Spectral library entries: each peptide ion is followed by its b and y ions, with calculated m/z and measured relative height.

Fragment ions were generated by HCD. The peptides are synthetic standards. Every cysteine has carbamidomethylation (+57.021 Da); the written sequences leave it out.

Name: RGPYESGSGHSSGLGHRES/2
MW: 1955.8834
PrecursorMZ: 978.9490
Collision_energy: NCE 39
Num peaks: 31
214.130 31 b2
391.194 48 y3
474.246 16 b4
528.253 34 y4
585.274 30 y5
603.289 100 b5
630.274 30 b13 2+
690.321 26 b6
715.326 36 b15 2+
755.379 42 y7
783.856 73 b16 2+
834.374 19 b8
842.411 38 y8
861.906 66 b17 2+
872.388 44 y17 2+
891.396 47 b9
900.898 45 y18 2+
926.428 81 b18 2+
929.444 58 y9
1028.454 51 b10
1066.502 25 y10
1115.486 32 b11
1123.524 36 y11
1210.556 17 y12
1259.540 21 b13
1267.577 40 y13
1354.609 75 y14
1372.624 26 b14
1429.646 57 b15
1566.704 23 b16
1743.768 22 y17

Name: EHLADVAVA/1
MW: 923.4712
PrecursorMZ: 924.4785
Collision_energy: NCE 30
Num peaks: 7
267.109 71 b2
380.193 77 b3
451.230 23 b4
566.257 84 b5
665.325 97 b6
736.362 100 b7
835.431 38 b8

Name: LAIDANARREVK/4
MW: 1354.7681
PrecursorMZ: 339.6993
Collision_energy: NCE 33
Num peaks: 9
147.113 8 y1
185.128 9 b2
246.181 4 y2
379.735 2 y6 2+
436.757 3 y7 2+
472.275 46 y8 2+
529.789 100 y9 2+
531.325 2 y4
586.331 16 y10 2+

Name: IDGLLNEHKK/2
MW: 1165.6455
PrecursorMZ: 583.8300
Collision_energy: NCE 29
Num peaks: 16
147.113 16 y1
229.118 23 b2
275.208 12 y2
286.140 45 b3
384.722 9 y6 2+
399.224 14 b4
412.267 15 y3
469.775 100 y8 2+
527.288 57 y9 2+
541.309 4 y4
655.352 30 y5
768.436 55 y6
892.452 4 b8
938.542 49 y8
1020.547 11 b9
1053.569 45 y9